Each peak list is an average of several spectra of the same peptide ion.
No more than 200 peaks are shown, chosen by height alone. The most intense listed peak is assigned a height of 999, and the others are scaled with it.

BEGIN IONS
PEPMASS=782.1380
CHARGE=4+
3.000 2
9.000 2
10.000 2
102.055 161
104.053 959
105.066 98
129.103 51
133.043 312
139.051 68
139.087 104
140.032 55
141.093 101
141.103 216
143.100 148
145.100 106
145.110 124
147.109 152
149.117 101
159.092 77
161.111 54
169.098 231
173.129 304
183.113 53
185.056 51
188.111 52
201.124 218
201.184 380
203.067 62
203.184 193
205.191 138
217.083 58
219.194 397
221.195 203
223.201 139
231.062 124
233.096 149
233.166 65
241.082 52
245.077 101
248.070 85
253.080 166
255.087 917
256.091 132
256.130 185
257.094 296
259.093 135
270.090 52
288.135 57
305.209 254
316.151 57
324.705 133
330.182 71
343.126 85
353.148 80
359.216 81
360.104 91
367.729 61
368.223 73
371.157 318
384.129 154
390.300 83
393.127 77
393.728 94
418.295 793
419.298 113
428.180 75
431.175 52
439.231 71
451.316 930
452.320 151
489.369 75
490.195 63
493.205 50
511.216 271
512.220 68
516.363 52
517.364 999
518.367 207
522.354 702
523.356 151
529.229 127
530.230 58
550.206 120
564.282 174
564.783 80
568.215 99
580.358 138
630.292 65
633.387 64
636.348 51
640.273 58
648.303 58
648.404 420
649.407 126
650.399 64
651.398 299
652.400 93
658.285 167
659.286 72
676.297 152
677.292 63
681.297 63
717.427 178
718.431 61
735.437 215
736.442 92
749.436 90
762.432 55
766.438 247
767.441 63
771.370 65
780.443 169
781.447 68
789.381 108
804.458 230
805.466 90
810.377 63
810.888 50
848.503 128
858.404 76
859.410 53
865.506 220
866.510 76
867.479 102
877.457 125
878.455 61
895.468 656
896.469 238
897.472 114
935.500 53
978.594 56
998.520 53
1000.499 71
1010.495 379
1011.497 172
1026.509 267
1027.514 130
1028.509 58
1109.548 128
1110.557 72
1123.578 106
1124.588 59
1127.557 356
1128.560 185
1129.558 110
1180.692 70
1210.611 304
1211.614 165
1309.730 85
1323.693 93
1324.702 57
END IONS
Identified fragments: y(1) +K(itraq8) = 451.316 | y(2) +A = 522.354 | y(3) +E = 651.398 | y(4) +E = 780.443 | y(6) +DD = 1010.495 | y(7) +I = 1123.578 | y(8) +S = 1210.611 | y(9) +I = 1323.693 | b(1) +(itraq8)-L = 418.295 | b(2) +V = 517.364 | b(3) +M = 648.404 | b(4) +S = 735.437 | b(5) +C(cam) = 895.468 | b(6) +M = 1026.509 | b(7) +T = 1127.557 | y(3)-H2O = 633.387 | y(4)-H2O = 762.432 | y(5)-H2O²⁺ = 439.231 | b(4)-H2O = 717.427 | b(5)-H2O = 877.457 | b(7)-H2O = 1109.548 | a(1) = 390.300 | a(2) = 489.369 | a(5) = 867.479 | a(6) = 998.520 | internal PA-CO = 141.103 | internal PA = 169.098 | internal IS-CO = 173.129 | internal IS-H2O = 183.113 | internal SD-H2O = 185.056 | internal IS = 201.124 | internal SD = 203.067 | internal DE-CO = 217.083 | internal DD = 231.062 | internal MT = 233.096 | internal EE-H2O = 241.082 | internal DE = 245.077 | internal SC(cam) = 248.070 | internal PAS = 256.130 | internal EE = 259.093 | internal SID = 316.151 | internal DDE = 360.104 | internal PASD = 371.157 | internal C(cam)MT = 393.127 | internal PASDG = 428.180 | internal SIDD = 431.175 | internal PASDGT = 529.229 | E immonium = 102.055 | M immonium = 104.053 | C(cam) immonium = 133.043 | tag ion = 305.209 | b(1) 13C = 419.298 | y(1) 13C = 452.320 | b(2) 13C = 518.367 | y(2) 13C = 523.356 | internal PASDGT 13C = 530.230 | b(3) 13C = 649.407 | b(3) 13C2 = 650.399 | y(3) 13C = 652.400 | b(4)-H2O 13C = 718.431 | b(4) 13C = 736.442 | y(4) 13C = 781.447 | b(5)-H2O 13C = 878.455 | b(5) 13C = 896.469 | b(5) 13C2 = 897.472 | y(6) 13C = 1011.497 | b(6) 13C = 1027.514 | b(6) 13C2 = 1028.509 | b(7)-H2O 13C = 1110.557 | y(7) 13C = 1124.588 | b(7) 13C = 1128.560 | b(7) 13C2 = 1129.558 | y(8) 13C = 1211.614 | y(9) 13C = 1324.702
Shortlist:
- (itraq8)-LVMSC(cam)MTPASDGTFISIDDEEAK(itraq8) 0.99
Mods: an iTRAQ 8-plex tag on the N-terminus, carbamidomethylation on C5 and an iTRAQ 8-plex tag on K23 | Chemical formula: C119[13C]14H217N31[15N]2O46S3 | Intensity explained: 62% | Cleavages seen: 15 of 22 | Taxon: Escherichia coli | Stretches of unproven order: P8-F14

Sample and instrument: Species sampled: Escherichia coli. Ion dissociation was performed by HCD.